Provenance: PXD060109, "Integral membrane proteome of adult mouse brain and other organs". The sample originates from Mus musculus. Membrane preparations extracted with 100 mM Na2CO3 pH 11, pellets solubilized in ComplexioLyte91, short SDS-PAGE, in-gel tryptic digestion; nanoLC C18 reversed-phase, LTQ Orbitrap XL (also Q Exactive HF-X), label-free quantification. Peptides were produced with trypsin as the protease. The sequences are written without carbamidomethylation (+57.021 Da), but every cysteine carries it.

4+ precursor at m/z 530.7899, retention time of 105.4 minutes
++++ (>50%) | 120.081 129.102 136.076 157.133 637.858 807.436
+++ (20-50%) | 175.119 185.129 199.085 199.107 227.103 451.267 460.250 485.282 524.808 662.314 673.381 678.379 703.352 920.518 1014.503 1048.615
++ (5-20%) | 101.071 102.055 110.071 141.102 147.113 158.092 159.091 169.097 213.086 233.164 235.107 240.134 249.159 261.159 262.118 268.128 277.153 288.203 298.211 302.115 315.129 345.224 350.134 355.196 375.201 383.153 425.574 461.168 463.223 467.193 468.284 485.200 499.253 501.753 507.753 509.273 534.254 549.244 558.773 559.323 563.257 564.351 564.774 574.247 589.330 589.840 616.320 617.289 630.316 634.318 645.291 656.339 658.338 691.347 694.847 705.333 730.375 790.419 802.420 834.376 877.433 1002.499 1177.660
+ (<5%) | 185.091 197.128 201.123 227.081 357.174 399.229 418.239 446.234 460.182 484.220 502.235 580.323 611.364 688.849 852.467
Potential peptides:
#1 LAQGEYIAPEKIENIYLR	0.99
PTMs: none | Formula: C97H154N24O29 | Calculated monoisotopic mass: 2119.1314 Da | Precursor error: -0.4 ppm | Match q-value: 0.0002 | Source protein: Long-chain-fatty-acid--CoA ligase 1 (Acsl1, P41216) | Organism: Mus musculus | Measured neutral mass: 2119.130 Da | Order not fixed by the main ion series: L1-A2, Q3-E5, E13-N14
Explained peaks: Imm-Q = 101.071 | Imm-E = 102.055 | Imm-Y = 136.076 | a2 = 157.133 | y1-NH3 = 158.092 | y1 = 175.119 | b2 = 185.129 | y2 = 288.203 | internal-QGE = 315.129 | internal-GEY = 350.134 | internal-PEK = 355.196 | internal-IEN = 357.174 | y10+++ = 425.574 | y3 = 451.267 | internal-PEKI = 468.284 | b5 = 499.253 | y8++ = 524.808 | y4 = 564.351 | y9-H2O++ = 580.323 | y9++ = 589.330 | a6 = 634.318 | y10++ = 637.858 | b6-NH3 = 645.291 | b6 = 662.314 | y11++ = 673.381 | y6 = 807.436 | y7 = 920.518 | y8 = 1048.615 | y9 = 1177.660